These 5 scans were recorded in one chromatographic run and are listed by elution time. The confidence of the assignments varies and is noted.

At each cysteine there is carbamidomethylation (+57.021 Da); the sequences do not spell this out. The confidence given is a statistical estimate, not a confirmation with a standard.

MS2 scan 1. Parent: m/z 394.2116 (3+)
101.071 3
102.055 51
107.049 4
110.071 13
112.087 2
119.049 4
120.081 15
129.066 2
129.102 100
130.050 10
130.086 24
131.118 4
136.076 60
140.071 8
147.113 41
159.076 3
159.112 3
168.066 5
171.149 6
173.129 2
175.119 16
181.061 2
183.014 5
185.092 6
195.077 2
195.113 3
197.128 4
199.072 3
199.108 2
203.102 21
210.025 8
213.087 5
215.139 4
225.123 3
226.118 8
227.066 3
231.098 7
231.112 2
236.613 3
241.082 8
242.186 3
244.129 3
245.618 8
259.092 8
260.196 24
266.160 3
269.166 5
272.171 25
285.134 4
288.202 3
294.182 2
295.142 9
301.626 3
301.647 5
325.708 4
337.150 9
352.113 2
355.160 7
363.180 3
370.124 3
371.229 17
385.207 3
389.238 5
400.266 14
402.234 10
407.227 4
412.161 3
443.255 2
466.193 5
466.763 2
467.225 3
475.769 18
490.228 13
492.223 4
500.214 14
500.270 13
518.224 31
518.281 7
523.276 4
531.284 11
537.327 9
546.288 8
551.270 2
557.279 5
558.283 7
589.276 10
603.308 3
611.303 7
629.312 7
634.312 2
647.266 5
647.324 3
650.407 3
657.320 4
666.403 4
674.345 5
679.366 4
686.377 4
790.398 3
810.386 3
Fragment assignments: 175.119: y1 +R | 272.171: y2 +P | 400.266: y3 +K | 537.327: y4 +H | 269.166: y4++ | 650.407: y5 +I | 325.708: y5++ | 402.234: y6++ +H[Oxidation] | 475.769: y7++ +F | 231.098: b2 +TE | 531.284: y8-H2O++ | 213.087: b2-H2O | 203.102: a2 | 102.055: imm E | 110.071: imm H | 112.087: imm R-NH3 | 120.081: imm F
Putative peptide: TEFH[Oxidation]IHKPR
Est. probability: 0.90

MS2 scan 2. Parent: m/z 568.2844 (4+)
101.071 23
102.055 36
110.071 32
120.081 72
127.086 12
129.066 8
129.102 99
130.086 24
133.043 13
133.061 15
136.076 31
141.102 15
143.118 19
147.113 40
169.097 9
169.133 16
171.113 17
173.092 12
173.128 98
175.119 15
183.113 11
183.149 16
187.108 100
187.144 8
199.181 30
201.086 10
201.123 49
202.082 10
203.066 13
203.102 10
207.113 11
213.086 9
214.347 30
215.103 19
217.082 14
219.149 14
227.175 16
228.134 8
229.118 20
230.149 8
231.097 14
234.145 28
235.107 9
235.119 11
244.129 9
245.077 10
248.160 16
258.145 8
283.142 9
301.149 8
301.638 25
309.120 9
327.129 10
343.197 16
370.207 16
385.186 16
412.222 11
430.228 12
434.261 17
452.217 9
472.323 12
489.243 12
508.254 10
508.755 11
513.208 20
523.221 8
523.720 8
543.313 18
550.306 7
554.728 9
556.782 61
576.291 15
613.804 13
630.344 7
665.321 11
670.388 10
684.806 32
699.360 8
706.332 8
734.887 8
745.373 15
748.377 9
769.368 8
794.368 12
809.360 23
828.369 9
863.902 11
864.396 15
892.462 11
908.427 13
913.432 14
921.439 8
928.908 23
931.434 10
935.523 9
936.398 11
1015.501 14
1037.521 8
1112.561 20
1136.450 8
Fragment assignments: 147.113: y1 +K | 234.145: y2 +S | 434.261: y4 +SI | 670.388: y6 +HV | 1015.501: y9 +SEE | 508.254: y9++ | 1112.561: y10 +P | 556.782: y10++ | 613.804: y11++ +N | 244.129: b2 +KD | 343.197: b3 +V | 430.228: b4 +S | 543.313: b5 +L | 630.344: b6 +S | 745.373: b7 +N[Deamidated] | 931.434: b9 +EG | 129.102: y1-H2O | 130.086: y1-NH3 | 412.222: b4-H2O | 913.432: b9-H2O | 102.055: imm E | 110.071: imm H | 508.755: y9++ isotope
Putative peptide: KDVSLSN[Deamidated]EGLNPSEEHVSISK
Est. probability: 0.98

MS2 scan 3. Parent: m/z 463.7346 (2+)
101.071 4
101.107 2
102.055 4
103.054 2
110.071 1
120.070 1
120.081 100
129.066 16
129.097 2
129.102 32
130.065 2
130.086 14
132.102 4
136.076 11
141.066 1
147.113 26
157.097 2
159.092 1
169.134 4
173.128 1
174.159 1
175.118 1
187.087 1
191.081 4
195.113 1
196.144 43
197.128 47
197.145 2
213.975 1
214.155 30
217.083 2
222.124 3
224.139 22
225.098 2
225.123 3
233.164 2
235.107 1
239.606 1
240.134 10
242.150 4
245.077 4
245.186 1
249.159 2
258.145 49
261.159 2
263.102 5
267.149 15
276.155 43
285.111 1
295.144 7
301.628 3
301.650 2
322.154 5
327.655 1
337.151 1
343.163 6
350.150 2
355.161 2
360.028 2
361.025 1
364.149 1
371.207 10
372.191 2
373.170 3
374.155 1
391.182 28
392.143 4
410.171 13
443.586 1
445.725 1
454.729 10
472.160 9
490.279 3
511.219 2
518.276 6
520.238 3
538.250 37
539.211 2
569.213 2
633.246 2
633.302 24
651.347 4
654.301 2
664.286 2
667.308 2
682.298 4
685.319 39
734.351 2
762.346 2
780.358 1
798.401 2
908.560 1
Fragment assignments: 147.113: y1 +K | 276.155: y2 +E | 391.182: y3 +D | 538.250: y4 +F | 685.319: y5 +F | 343.163: y5++ | 798.401: y6 +I | 242.150: b2 +QI | 780.358: b6 | 129.102: y1-H2O | 130.086: y1-NH3 | 258.145: y2-H2O | 373.170: y3-H2O | 374.155: y3-NH3 | 520.238: y4-H2O | 667.308: y5-H2O | 224.139: b2-H2O | 225.123: b2-NH3 | 371.207: b3-H2O | 372.191: b3-NH3 | 518.276: b4-H2O | 633.302: b5-H2O | 762.346: b6-H2O | 101.071: a1 | 214.155: a2 | 454.729: precursor-H2O++ | 217.083: DE-CO internal | 233.164: IF-CO internal | 235.107: FD-CO internal | 245.077: DE internal | 261.159: IF internal | 263.102: FD internal | 267.149: FF-CO internal | 295.144: FF internal | 392.143: FDE internal | 410.171: FFD internal | 539.211: FFDE internal | 101.107: imm K | 102.055: imm E | 120.081: imm F
Putative peptide: QIFFDEK
Est. probability: 0.99

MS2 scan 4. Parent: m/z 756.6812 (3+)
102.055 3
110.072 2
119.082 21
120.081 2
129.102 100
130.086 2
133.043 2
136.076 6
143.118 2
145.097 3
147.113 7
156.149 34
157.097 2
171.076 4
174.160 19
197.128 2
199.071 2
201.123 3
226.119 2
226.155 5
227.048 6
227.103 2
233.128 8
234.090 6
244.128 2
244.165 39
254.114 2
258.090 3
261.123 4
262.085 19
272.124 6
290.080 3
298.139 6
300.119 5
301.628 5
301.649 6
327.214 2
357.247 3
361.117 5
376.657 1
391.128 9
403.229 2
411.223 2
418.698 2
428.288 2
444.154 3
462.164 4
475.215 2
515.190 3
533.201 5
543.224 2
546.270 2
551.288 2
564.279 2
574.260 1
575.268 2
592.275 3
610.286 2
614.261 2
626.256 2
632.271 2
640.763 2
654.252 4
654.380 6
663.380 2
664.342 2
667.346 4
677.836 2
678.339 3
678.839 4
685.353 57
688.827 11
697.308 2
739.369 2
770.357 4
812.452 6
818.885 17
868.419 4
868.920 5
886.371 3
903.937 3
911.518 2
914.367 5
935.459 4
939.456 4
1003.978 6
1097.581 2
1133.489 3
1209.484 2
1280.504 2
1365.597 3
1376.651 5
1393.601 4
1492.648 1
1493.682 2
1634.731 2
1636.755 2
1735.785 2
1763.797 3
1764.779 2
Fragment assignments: 147.113: y1 +K | 244.165: y2 +P | 357.247: y3 +L | 428.288: y4 +A | 654.380: y6 +PE | 812.452: y8 +SA | 911.518: y9 +V | 1376.651: y13 | 688.827: y13++ | 770.357: y14++ +Y | 1636.755: y15 +P | 818.885: y15++ | 868.419: y16++ +V | 903.937: y17++ +A | 939.456: y18++ +A | 1003.978: y19++ +E | 262.085: b2 +TC | 391.128: b3 +E | 462.164: b4 +A | 533.201: b5 +A | 632.271: b6 +V | 129.102: y1-H2O | 130.086: y1-NH3 | 226.155: y2-H2O | 444.154: b4-H2O | 515.190: b5-H2O | 614.261: b6-H2O | 234.090: a2 | 254.114: EAA-H2O internal | 272.124: EAA internal | 298.139: APE internal | 361.117: CEA internal | 411.223: PEAL internal | 102.055: imm E | 133.043: imm C(cam) | 136.076: imm Y | 868.920: y16++ isotope
Putative peptide: TCEAAVPYPCGEVSAPEALPK plus a sodium ion in place of a proton (+21.982 Da), site not determined
Est. probability: 0.90

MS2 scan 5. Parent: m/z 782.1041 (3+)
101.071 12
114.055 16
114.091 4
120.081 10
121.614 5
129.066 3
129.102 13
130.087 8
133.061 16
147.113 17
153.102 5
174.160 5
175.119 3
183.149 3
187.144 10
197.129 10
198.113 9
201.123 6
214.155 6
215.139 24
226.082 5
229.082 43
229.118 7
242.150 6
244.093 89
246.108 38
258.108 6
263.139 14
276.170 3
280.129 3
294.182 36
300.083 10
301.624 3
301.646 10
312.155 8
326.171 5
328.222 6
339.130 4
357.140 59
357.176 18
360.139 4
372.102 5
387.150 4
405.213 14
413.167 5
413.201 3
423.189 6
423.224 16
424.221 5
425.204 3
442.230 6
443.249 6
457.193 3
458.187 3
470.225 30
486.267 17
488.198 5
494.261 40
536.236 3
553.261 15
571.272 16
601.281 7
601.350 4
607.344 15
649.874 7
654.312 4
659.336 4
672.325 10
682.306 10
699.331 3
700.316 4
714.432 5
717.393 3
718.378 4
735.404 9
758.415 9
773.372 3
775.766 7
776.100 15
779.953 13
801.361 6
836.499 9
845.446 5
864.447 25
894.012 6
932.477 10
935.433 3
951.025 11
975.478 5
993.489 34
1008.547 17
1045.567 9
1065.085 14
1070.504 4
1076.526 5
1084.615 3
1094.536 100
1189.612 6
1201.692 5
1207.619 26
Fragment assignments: 147.113: y1 +K | 779.953: y15++ | 836.499: y16++ +L | 201.123: b2 +IS | 443.249: b4 +EI | 486.267: b9++ | 672.325: b13++ | 129.102: y1-H2O | 130.087: y1-NH3 | 312.155: b3-H2O | 776.100: precursor-H2O+++ | 101.071: imm Q
Putative peptide: ISEIETLKGEGQ[Deamidated]GIATQISKIK
Est. probability: 0.15
Also possible: ISEIETLKGEGQGIATQ[Deamidated]ISKIK (0.15)
The fragments leave the site open.

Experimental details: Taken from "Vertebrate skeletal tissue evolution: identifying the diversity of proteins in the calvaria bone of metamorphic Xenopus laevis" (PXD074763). The origin of the sample is Xenopus laevis. Stage NF60 calvaria cleaned with collagenase/trypsin and dried, chondroitinase-treated, then extracted sequentially with 4 M guanidine (E1) and 0.5 M EDTA (E2). SP3 cleanup and trypsin digestion, reversed-phase nanoLC on UltiMate 3000 with Q Exactive HF-X, HCD. Recorded for this sample: material: calvaria bone (frontoparietal); time: stage NF60 (metamorphic tadpole). Peptides were generated by digestion with trypsin. Mass spectrometer Q Exactive HF-X, fragmentation HCD.